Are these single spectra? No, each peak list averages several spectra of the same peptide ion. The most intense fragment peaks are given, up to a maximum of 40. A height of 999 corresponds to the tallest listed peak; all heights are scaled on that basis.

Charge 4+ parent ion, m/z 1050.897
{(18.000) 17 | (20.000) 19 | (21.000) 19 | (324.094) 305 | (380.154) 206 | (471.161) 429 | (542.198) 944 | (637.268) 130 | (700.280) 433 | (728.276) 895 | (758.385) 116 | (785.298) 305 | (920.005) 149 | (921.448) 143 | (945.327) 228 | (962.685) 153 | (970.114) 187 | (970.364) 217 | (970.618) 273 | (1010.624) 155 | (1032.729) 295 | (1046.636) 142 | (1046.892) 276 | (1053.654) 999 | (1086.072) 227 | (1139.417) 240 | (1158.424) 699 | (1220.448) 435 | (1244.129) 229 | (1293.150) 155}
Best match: YC(cam)FAWGC(cam)C(cam)PLEGATC(cam)C(cam)DDHYSC(cam)C(cam)PHDYPVC(cam)NVK(ac) (confidence 90%)
Share of listed intensity explained: 81% | Bonds covered: 10 of 32 | Stretches of unproven order: Y1-C2, P9-L10, E11-D26, P28-K33
Peak labels:
{(18.000) 17 "n/a" | (20.000) 19 "n/a" | (21.000) 19 "n/a" | (324.094) 305 "b2" | (380.154) 206 "n/a" | (471.161) 429 "b3" | (542.198) 944 "b4" | (637.268) 130 "n/a" | (700.280) 433 "a5" | (728.276) 895 "b5" | (758.385) 116 "y6" | (785.298) 305 "b6" | (920.005) 149 "n/a" | (921.448) 143 "y7" | (945.327) 228 "b7" | (962.685) 153 "y23+++" | (970.114) 187 "y31++++" | (970.364) 217 "y31++++ 13C" | (970.618) 273 "y31++++ 13C2" | (1010.624) 155 "n/a" | (1032.729) 295 "y25+++" | (1046.636) 142 "precursor-NH3++++" | (1046.892) 276 "precursor-NH3++++ 13C" | (1053.654) 999 "n/a" | (1086.072) 227 "y26+++" | (1139.417) 240 "y27+++" | (1158.424) 699 "y28+++" | (1220.448) 435 "y29+++" | (1244.129) 229 "y30+++" | (1293.150) 155 "y31+++"}

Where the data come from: Sample source (organism): Zea mays. Fragmentation technique: CID.